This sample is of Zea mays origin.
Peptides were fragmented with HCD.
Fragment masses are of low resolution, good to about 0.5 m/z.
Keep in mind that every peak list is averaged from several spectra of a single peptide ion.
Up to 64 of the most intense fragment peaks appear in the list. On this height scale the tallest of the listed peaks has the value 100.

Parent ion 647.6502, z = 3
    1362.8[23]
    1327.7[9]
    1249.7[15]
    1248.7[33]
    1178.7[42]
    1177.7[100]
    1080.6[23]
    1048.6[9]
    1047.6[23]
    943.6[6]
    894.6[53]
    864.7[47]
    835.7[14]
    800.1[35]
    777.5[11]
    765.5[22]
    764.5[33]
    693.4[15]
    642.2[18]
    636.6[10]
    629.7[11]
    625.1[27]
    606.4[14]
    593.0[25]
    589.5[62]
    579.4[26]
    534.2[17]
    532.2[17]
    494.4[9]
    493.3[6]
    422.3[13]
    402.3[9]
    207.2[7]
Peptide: NVEVHNAPWHIQDEPR
How sure: near certain
Not ruled out: none found
Intensity explained: 79% | Cleavages seen: 9 of 15 | Stretches of unproven order: N1-V2, V4-H5, I11-E14, P15-R16
Fragment assignments: {"y7": 894.6, "y8": 1080.6, "y9": 1177.7, "y9^2": 589.5, "y10": 1248.7, "y10^2": 625.1, "y11": 1362.8, "y13^2": 800.1, "y14^2": 864.7, "b5": 579.4, "b6": 693.4, "b7": 764.5, "b9": 1047.6, "b10^2": 593.0, "b14^2": 835.7, "b8-18^2": 422.3, "b9 isotope": 1048.6, "y9 isotope": 1178.7, "y10 isotope": 1249.7}